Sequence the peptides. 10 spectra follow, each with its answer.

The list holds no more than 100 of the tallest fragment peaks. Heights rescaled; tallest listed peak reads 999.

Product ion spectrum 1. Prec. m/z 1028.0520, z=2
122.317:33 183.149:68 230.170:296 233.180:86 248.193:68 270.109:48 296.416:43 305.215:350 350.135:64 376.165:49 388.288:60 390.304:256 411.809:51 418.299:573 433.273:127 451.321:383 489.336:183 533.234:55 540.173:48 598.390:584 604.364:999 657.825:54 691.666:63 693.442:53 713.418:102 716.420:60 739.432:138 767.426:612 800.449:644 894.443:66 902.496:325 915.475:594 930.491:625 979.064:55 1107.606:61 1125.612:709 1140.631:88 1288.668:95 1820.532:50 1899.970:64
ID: [TMTpro]-LADYYPIN[Deamidated]SDFK[TMTpro]
Confidence: 99%
Lower-ranked matches: n/a
Matched peaks: 451.32 (y1) | 598.39 (y2) | 713.42 (y3) | 800.45 (y4) | 915.48 (y5) | 1125.61 (y7) | 1288.67 (y8) | 418.30 (b1) | 489.34 (b2) | 604.36 (b3) | 767.43 (b4) | 930.49 (b5) | 1140.63 (b7) | 1107.61 (y7-H2O) | 390.30 (a1) | 739.43 (a4) | 902.50 (a5) | 350.14 (internal ADY) | 305.22 (cleaved tag)

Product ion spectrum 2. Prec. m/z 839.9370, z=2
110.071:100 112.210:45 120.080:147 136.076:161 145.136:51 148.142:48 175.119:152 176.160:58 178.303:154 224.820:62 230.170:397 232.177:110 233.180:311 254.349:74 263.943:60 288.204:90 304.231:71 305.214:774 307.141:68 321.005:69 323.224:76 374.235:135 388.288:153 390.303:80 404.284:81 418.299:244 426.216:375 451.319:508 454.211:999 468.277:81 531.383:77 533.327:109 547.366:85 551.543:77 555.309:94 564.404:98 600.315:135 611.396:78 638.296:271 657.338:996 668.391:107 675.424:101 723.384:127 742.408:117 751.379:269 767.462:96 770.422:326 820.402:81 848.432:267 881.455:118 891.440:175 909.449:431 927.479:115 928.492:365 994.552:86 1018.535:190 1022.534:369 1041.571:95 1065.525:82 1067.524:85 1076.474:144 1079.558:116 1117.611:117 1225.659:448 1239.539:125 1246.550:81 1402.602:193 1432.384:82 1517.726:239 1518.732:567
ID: [+304.2071]-C[+45.9877]PSLSAIGC[+45.9877]K[+304.2071]
Confidence: 90%
Lower-ranked matches: n/a
Matched peaks: 451.32 (y1) | 600.32 (y2) | 657.34 (y3) | 770.42 (y4) | 928.49 (y6) | 1041.57 (y7) | 1225.66 (y9) | 454.21 (b1) | 638.30 (b3) | 751.38 (b4) | 909.45 (b6) | 1022.53 (b7) | 1079.56 (b8) | 820.40 (b5-H2O) | 891.44 (b6-H2O) | 426.22 (a1) | 723.38 (a4) | 881.46 (a6) | 305.21 (cleaved tag)

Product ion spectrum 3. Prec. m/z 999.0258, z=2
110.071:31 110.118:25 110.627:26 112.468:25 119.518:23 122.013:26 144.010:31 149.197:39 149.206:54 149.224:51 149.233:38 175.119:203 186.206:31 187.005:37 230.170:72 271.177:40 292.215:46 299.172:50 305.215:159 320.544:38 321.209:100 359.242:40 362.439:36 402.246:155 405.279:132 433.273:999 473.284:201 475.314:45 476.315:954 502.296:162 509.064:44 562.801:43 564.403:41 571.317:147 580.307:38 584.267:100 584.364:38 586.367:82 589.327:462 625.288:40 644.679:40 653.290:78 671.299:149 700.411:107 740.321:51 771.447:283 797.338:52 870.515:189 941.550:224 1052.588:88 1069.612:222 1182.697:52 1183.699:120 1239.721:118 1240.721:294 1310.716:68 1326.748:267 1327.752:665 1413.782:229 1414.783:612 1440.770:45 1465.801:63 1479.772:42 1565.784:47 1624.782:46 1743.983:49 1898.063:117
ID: [+304.2071]-QC[+45.9877]SSGLQAVANIAGGIR picked at isotope +2
Confidence: 90%
Lower-ranked matches: n/a
Matched peaks: 175.12 (y1) | 402.25 (y4) | 473.28 (y5) | 586.37 (y6) | 700.41 (y7) | 771.45 (y8) | 870.52 (y9) | 941.55 (y10) | 1069.61 (y11) | 1182.70 (y12) | 1239.72 (y13) | 1326.75 (y14) | 1413.78 (y15) | 433.27 (b1) | 271.18 (y2-NH3) | 1052.59 (y11-NH3) | 405.28 (a1) | 299.17 (internal GLQ) | 305.22 (cleaved tag) | 1183.70 (y12 iso1) | 1240.72 (y13 iso1) | 1327.75 (y14 iso1) | 1414.78 (y15 iso1)

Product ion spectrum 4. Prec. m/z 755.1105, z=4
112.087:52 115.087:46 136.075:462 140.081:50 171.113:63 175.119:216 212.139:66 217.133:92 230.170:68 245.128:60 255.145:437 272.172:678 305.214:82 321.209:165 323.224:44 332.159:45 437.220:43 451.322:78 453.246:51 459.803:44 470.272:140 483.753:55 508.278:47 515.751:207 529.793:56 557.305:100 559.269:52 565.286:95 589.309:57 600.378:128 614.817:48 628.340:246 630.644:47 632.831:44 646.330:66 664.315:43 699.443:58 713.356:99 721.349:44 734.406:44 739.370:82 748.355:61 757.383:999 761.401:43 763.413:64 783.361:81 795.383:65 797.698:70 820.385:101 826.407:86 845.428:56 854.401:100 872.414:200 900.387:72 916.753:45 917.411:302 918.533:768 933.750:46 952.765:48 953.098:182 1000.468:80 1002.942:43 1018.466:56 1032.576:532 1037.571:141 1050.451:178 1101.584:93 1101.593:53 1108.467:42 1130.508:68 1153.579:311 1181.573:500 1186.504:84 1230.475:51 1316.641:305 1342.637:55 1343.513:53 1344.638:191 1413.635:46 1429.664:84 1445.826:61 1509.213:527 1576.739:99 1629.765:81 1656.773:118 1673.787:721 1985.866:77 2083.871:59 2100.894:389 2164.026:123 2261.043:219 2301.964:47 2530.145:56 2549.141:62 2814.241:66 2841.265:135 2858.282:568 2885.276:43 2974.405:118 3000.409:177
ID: [+304.2071]-RGVVSDNC[+45.9877]YPFSGREQN[+0.9840]EASPTPR
Confidence: 90%
Lower-ranked matches: n/a
Matched peaks: 175.12 (y1) | 272.17 (y2) | 470.27 (y4) | 557.31 (y5) | 628.34 (y6) | 757.38 (y7) | 872.41 (y8) | 1000.47 (y9) | 1342.64 (y12) | 1429.66 (y13) | 1576.74 (y14) | 1673.79 (y15) | 1985.87 (y17) | 1050.45 (y18++) | 2301.96 (y20) | 918.53 (b6) | 1032.58 (b7) | 1181.57 (b8) | 1344.64 (b9) | 721.35 (b10++) | 2261.04 (b17) | 255.15 (y2-NH3) | 453.25 (y4-NH3) | 739.37 (y7-H2O) | 854.40 (y8-H2O) | 1656.77 (y15-NH3) | 600.38 (b3-NH3) | 699.44 (b4-NH3) | 508.28 (b7-NH3++) | 664.32 (b9-NH3++) | 2530.15 (b20-H2O) | 1413.64 (b23-NH3++) | 1153.58 (a8) | 1316.64 (a9) | 1509.21 (precursor++) | 217.13 (internal PF-CO) | 245.13 (internal PF) | 332.16 (internal PFS) | 112.09 (Imm-R-NH3) | 136.08 (Imm-Y) | 305.21 (cleaved tag)

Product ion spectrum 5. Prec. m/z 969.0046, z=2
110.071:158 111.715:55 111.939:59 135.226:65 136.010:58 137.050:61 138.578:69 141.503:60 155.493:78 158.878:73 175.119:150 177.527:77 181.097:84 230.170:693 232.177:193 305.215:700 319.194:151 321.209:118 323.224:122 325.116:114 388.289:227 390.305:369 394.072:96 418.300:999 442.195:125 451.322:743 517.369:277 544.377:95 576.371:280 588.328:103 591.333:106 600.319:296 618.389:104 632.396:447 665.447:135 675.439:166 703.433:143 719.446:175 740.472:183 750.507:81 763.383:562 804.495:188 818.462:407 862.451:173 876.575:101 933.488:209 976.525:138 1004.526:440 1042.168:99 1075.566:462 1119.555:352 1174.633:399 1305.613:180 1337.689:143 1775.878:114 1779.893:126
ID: [+304.2071]-LVN[+0.9840]ADGEAVYC[+45.9877]K[+304.2071]
Confidence: 90%
Lower-ranked matches: n/a
Matched peaks: 451.32 (y1) | 600.32 (y2) | 763.38 (y3) | 862.45 (y4) | 933.49 (y5) | 1119.56 (y7) | 1305.61 (y9) | 418.30 (b1) | 517.37 (b2) | 632.40 (b3) | 703.43 (b4) | 818.46 (b5) | 1004.53 (b7) | 1075.57 (b8) | 1174.63 (b9) | 1337.69 (b10) | 390.31 (a1) | 675.44 (a4) | 976.53 (a7) | 305.22 (cleaved tag)

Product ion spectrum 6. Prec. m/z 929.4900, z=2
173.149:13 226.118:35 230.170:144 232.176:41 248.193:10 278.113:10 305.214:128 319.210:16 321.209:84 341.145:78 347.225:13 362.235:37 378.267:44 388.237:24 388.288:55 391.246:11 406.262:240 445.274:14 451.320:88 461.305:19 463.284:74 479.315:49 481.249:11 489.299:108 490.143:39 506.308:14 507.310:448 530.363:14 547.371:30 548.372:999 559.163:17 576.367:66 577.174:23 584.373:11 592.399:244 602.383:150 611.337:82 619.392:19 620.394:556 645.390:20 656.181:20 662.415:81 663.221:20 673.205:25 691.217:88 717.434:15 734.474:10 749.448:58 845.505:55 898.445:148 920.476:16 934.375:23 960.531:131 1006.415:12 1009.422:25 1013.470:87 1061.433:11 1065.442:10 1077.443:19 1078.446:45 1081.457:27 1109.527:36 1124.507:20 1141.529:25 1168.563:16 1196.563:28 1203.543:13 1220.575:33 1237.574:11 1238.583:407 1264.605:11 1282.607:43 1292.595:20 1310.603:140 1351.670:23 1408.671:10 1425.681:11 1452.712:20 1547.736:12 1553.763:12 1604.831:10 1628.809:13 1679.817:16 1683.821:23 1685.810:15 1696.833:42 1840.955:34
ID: [+304.2071]-TTLPQDC[+45.9877]SNPK[+304.2071]
Confidence: 90%
Lower-ranked matches: n/a
Matched peaks: 451.32 (y1) | 548.37 (y2) | 662.42 (y3) | 749.45 (y4) | 898.45 (y5) | 1013.47 (y6) | 1141.53 (y7) | 1238.58 (y8) | 1351.67 (y9) | 1452.71 (y10) | 406.26 (b1) | 507.31 (b2) | 620.39 (b3) | 845.51 (b5) | 960.53 (b6) | 1109.53 (b7) | 1196.56 (b8) | 1310.60 (b9) | 530.36 (y2-H2O) | 645.39 (y3-NH3) | 1124.51 (y7-NH3) | 1220.58 (y8-H2O) | 489.30 (b2-H2O) | 602.38 (b3-H2O) | 1292.60 (b9-H2O) | 378.27 (a1) | 479.32 (a2) | 592.40 (a3) | 1168.56 (a8) | 1282.61 (a9) | 920.48 (precursor-H2O++) | 226.12 (internal PQ) | 341.15 (internal PQD) | 490.14 (internal PQDC[+45.9877]) | 577.17 (internal PQDC[+45.9877]S) | 691.22 (internal PQDC[+45.9877]SN) | 305.21 (cleaved tag)

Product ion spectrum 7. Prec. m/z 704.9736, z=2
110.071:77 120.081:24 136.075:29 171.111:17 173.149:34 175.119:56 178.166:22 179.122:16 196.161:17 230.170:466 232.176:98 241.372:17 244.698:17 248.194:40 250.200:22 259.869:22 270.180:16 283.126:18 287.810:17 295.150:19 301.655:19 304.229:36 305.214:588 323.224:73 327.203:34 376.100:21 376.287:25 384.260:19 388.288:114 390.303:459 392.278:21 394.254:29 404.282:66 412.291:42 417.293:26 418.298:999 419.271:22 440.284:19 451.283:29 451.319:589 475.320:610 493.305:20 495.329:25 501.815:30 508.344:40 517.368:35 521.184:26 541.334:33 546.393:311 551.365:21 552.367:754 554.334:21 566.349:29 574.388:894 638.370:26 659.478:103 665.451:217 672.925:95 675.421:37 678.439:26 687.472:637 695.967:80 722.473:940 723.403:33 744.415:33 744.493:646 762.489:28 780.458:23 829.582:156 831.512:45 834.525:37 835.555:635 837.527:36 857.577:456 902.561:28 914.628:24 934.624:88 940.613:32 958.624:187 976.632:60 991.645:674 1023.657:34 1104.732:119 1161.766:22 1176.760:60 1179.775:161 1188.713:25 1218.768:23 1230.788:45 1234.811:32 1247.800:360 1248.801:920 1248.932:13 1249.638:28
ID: [TMTpro]-IGVLGITK[TMTpro]
Confidence: 99%
Lower-ranked matches: n/a
Matched peaks: 451.32 (y1) | 552.37 (y2) | 665.45 (y3) | 722.47 (y4) | 835.56 (y5) | 934.62 (y6) | 991.65 (y7) | 418.30 (b1) | 475.32 (b2) | 574.39 (b3) | 687.47 (b4) | 744.49 (b5) | 857.58 (b6) | 958.62 (b7) | 940.61 (b7-H2O) | 390.30 (a1) | 546.39 (a3) | 659.48 (a4) | 829.58 (a6) | 695.97 (precursor-H2O++) | 171.11 (internal LG) | 270.18 (internal GVL) | 327.20 (internal GVLG) | 305.21 (cleaved tag)

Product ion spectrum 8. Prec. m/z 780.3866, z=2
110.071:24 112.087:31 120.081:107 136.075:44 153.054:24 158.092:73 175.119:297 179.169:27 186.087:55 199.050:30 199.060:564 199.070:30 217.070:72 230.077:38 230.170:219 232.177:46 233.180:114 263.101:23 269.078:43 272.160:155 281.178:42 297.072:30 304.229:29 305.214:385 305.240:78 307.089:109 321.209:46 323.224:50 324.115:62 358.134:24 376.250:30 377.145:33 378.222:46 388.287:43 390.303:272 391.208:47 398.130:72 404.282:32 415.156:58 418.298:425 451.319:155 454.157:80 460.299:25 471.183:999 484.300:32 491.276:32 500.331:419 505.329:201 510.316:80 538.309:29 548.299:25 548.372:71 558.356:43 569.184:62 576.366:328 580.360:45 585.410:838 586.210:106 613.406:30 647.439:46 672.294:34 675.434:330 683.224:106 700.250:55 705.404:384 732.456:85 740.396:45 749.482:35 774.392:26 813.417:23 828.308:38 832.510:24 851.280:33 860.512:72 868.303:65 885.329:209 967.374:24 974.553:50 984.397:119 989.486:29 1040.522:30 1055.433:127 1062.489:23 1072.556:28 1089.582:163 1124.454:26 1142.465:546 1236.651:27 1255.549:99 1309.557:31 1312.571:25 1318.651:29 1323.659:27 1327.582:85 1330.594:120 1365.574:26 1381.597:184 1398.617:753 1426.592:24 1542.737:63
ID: [+304.2071]-ISAVGQNDFC[+45.9877]R
Confidence: 90%
Lower-ranked matches: n/a
Matched peaks: 175.12 (y1) | 324.12 (y2) | 471.18 (y3) | 586.21 (y4) | 700.25 (y5) | 828.31 (y6) | 885.33 (y7) | 984.40 (y8) | 1055.43 (y9) | 1142.47 (y10) | 418.30 (b1) | 505.33 (b2) | 576.37 (b3) | 675.43 (b4) | 732.46 (b5) | 860.51 (b6) | 974.55 (b7) | 1089.58 (b8) | 1236.65 (b9) | 158.09 (y1-NH3) | 307.09 (y2-NH3) | 454.16 (y3-NH3) | 569.18 (y4-NH3) | 683.22 (y5-NH3) | 868.30 (y7-NH3) | 967.37 (y8-NH3) | 1124.45 (y10-H2O) | 558.36 (b3-H2O) | 1072.56 (b8-NH3) | 390.30 (a1) | 548.37 (a3) | 647.44 (a4) | 186.09 (internal GQ) | 230.08 (internal ND) | 263.10 (internal DF) | 269.08 (internal FC[+45.9877]-CO) | 297.07 (internal FC[+45.9877]) | 358.13 (internal QND) | 377.15 (internal NDF) | 415.16 (internal GQND) | 112.09 (Imm-R-NH3) | 120.08 (Imm-F) | 305.21 (cleaved tag)

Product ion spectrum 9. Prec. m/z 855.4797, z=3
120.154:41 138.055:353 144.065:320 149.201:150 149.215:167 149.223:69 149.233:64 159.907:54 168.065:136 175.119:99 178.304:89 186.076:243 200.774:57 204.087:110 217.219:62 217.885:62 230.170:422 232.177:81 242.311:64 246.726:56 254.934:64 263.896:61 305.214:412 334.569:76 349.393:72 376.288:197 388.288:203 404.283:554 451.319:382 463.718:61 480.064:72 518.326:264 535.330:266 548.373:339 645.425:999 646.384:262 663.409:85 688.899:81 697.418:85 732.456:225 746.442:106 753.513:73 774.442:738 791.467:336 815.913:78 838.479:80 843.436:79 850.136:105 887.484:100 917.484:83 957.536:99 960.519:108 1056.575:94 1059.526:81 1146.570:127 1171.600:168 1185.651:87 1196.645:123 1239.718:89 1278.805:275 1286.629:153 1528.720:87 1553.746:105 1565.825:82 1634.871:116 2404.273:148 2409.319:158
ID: [TMTpro]-VNQQPNAN[Deamidated]DK[TMTpro]NSPPK[TMTpro]
Confidence: 95%
Lower-ranked matches: n/a
Matched peaks: 451.32 (y1) | 548.37 (y2) | 645.43 (y3) | 732.46 (y4) | 1278.81 (y6) | 697.42 (y7++) | 404.28 (b1) | 518.33 (b2) | 646.38 (b3) | 774.44 (b4) | 1056.58 (b7) | 1171.60 (b8) | 1286.63 (b9) | 688.90 (y7-NH3++) | 887.48 (y11-NH3++) | 376.29 (a1) | 746.44 (a4) | 305.21 (cleaved tag)

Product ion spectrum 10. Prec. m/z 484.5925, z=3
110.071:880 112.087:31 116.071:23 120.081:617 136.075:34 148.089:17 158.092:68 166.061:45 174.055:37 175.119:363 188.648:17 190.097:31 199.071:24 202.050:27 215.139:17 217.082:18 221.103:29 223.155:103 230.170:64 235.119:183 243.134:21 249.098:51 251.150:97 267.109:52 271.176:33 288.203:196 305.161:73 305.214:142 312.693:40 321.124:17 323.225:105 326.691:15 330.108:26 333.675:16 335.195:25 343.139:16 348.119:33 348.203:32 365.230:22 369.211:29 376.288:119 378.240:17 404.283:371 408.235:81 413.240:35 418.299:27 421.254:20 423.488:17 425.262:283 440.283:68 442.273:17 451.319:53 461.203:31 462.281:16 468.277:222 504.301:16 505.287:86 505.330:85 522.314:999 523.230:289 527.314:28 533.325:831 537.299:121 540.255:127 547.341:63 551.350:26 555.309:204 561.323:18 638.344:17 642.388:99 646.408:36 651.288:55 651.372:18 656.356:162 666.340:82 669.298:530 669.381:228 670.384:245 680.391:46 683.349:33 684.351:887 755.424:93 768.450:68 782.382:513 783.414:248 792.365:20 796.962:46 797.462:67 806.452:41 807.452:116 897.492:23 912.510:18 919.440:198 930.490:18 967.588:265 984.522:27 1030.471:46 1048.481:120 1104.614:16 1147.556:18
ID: [TMTpro]-VEHIEW[Dioxidation]FR
Confidence: 90%
Lower-ranked matches: n/a
Matched peaks: 175.12 (y1) | 540.26 (y3) | 669.30 (y4) | 782.38 (y5) | 919.44 (y6) | 1048.48 (y7) | 404.28 (b1) | 533.33 (b2) | 670.38 (b3) | 912.51 (b5) | 158.09 (y1-NH3) | 305.16 (y2-NH3) | 523.23 (y3-NH3) | 651.29 (y4-H2O) | 1030.47 (y7-H2O) | 326.69 (b3-H2O++) | 376.29 (a1) | 505.33 (a2) | 642.39 (a3) | 215.14 (internal IE-CO) | 223.16 (internal HI-CO) | 243.13 (internal IE) | 249.10 (internal EH-H2O) | 251.15 (internal HI) | 267.11 (internal EH) | 330.11 (internal EW[Dioxidation]-H2O) | 348.12 (internal EW[Dioxidation]) | 461.20 (internal IEW[Dioxidation]) | 110.07 (Imm-H) | 112.09 (Imm-R-NH3) | 120.08 (Imm-F) | 305.21 (cleaved tag)

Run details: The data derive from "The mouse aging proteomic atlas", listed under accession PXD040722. Species sampled: Mus musculus. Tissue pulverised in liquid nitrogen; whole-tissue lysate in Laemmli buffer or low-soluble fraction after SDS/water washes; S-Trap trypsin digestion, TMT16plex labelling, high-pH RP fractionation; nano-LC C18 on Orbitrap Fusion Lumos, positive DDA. Digestion enzyme: trypsin. Instrument for these spectra: Orbitrap Fusion Lumos.